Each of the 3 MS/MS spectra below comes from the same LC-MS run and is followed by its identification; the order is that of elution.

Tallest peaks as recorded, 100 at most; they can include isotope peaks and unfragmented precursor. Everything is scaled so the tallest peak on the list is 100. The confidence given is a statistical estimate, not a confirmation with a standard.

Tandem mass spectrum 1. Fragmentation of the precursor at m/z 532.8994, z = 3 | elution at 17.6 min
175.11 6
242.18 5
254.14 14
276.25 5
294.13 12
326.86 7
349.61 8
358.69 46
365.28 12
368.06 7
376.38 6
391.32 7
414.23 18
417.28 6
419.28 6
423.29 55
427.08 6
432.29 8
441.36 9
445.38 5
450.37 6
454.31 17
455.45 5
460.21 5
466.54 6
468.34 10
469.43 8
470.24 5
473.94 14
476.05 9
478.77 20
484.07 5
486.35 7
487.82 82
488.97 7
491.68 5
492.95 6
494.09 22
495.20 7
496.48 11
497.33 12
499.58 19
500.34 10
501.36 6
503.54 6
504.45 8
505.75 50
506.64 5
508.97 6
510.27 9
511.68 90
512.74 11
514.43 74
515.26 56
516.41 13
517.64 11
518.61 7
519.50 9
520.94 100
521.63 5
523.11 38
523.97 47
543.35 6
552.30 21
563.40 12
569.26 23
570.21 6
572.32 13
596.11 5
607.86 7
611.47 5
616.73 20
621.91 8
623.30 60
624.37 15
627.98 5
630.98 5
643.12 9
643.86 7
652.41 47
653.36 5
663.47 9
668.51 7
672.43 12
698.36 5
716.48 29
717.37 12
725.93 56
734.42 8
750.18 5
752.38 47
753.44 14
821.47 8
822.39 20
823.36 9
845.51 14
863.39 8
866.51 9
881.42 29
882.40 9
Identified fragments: b(2) 254.14, y(2) 294.13, b(6)^2 358.69, y(3) 365.28, b(7)-H2O^2 414.23, b(7)^2 423.29, y(7)^2 441.36, b(4) 454.31, b(4) 13C 455.45, b(8)-H2O^2 478.77, b(8)^2 487.82, b(9)^2 or b(5)-NH3 552.30, b(5) 569.26, b(5) 13C 570.21, y(9)^2 572.32, b(10)^2 616.73, y(5) 623.30, y(5) 13C 624.37, b(11)^2 652.41, y(11)^2 672.43, b(6)-H2O 698.36, b(12)^2 725.93, y(6) 752.38, y(6) 13C 753.44, b(7) 845.51, y(7) 881.42, y(7) 13C 882.40
Best hit: RPAEDM(ox)EEEQ(deam)AFK
ID confidence: 99%
Other contenders: none found
Theoretical neutral mass: 1595.6774 Da | Precursor mass error: -0.6 ppm | Share of listed intensity explained: 40% | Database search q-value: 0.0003 | Precursor neutral mass: 1595.676 Da

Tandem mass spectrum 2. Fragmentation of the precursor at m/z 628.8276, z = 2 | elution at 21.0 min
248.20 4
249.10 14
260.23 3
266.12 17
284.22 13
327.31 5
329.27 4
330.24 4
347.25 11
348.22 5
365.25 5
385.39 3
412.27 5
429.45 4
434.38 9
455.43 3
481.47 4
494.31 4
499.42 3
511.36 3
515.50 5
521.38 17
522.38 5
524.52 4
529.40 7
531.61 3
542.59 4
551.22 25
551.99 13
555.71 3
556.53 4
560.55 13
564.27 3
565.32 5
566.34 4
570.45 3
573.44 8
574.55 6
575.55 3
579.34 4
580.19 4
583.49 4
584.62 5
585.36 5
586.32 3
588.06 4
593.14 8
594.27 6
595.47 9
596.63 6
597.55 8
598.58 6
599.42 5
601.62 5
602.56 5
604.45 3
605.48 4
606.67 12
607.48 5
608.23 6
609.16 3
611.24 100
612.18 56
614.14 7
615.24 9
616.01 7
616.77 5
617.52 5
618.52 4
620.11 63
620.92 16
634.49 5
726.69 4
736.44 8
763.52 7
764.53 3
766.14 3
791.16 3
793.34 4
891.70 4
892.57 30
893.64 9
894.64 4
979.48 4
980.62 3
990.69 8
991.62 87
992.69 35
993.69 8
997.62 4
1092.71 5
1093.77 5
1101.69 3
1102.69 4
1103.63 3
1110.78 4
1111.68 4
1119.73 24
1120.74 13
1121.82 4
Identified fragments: b(2)-H2O 248.20, b(2)-NH3 249.10, y(2) 260.23, b(2) 266.12, y(3)-H2O 329.27, y(3)-NH3 330.24, b(3)-H2O or y(3) 347.25, b(3) 365.25, y(4) 434.38, b(4) 494.31, y(5) 521.38, y(5) 13C 522.38, y(10)^2 560.55, p-H2O^2 620.11, y(6) 634.49, b(6) 736.44, y(7) 763.52, y(7) 13C 764.53, y(8) 892.57, y(8) 13C 893.64, b(9)-H2O 979.48, b(9)-H2O 13C 980.62, y(9) 991.62, y(9) 13C 992.69, b(9) 997.62, b(10)-H2O 1092.71, y(10)-H2O 1101.69, y(10) 1119.73, y(10) 13C 1120.74
Best hit: HQVEQ(deam)LSSSLK
ID confidence: 99%
Other contenders: none found
Theoretical neutral mass: 1255.6408 Da | Precursor mass error: -0.1 ppm | Share of listed intensity explained: 43% | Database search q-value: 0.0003 | Precursor neutral mass: 1255.641 Da

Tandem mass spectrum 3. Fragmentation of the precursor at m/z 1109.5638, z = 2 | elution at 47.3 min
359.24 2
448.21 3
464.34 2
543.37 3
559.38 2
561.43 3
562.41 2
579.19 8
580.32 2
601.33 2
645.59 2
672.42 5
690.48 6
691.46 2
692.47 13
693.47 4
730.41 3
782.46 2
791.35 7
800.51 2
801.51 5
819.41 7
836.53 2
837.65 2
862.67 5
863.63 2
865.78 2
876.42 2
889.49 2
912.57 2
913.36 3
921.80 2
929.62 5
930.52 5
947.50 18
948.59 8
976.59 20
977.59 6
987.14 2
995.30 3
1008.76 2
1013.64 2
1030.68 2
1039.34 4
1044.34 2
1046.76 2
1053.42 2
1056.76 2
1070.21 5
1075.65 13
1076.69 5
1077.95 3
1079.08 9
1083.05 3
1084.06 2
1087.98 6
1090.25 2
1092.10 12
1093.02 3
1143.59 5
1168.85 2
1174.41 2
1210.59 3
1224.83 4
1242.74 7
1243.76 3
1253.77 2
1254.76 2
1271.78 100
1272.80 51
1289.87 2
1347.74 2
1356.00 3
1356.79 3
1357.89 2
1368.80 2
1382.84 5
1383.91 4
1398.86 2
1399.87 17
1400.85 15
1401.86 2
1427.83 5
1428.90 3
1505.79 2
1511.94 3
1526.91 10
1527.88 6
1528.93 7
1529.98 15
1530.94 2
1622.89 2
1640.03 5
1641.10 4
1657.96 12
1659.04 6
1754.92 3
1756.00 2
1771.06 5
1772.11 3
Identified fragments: b(4)-H2O 359.24, b(5) 448.21, y(4) 464.34, b(6)-H2O 543.37, b(6) 561.43, b(7)-H2O 672.42, b(7) 690.48, b(7) 13C 691.46, y(6) 692.47, y(6) 13C 693.47, b(8)-H2O 801.51, b(8) 819.41, y(8) 862.67, y(8) 13C 863.63, b(9)-H2O 929.62, b(9)-NH3 930.52, b(9) 947.50, b(9) 13C 948.59, y(9) 976.59, y(9) 13C 977.59, y(18)^2 995.30, y(19)^2 1030.68, y(10) 1075.65, y(10) 13C 1076.69, b(11) 1143.59, b(12) 1242.74, b(12) 13C 1243.76, y(12)-H2O 1253.77, y(12) 1271.78, y(12) 13C 1272.80, b(13) 1356.79, b(13) 13C 1357.89, y(13)-NH3 1382.84, y(13)-NH3 13C 1383.91, y(13) 1399.87, y(13) 13C 1400.85, b(14) 1427.83, b(14) 13C 1428.90, y(14)-NH3 1511.94, b(15) 1526.91, b(15) 13C 1527.88, y(14) 1528.93, b(16)-NH3 1622.89, b(16) 1640.03, b(16) 13C 1641.10, y(15) 1657.96, y(15) 13C 1659.04, b(17) 1754.92, b(17) 13C 1756.00, y(16) 1771.06, y(16) 13C 1772.11
Best hit: ASAFALQ(deam)EQPVVNAVIDDTTK
ID confidence: 90%
Other contenders: ASAFALQEQ(deam)PVVNAVIDDTTK [5%]
Same sequence; the site is what is uncertain.
Theoretical neutral mass: 2217.1165 Da | Precursor mass error: -1.6 ppm | Share of listed intensity explained: 74% | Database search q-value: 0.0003 | Precursor neutral mass: 2217.113 Da

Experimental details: Sample from Homo sapiens. Recorded for this sample: strain: HEK293T; material: cells; treatment: bait: MALAT1-targeting guide RNA; method: CARPID proximity labelling, LC-MS/MS. The digestion used trypsin. Fragment masses are of low resolution, good to about 0.5 m/z.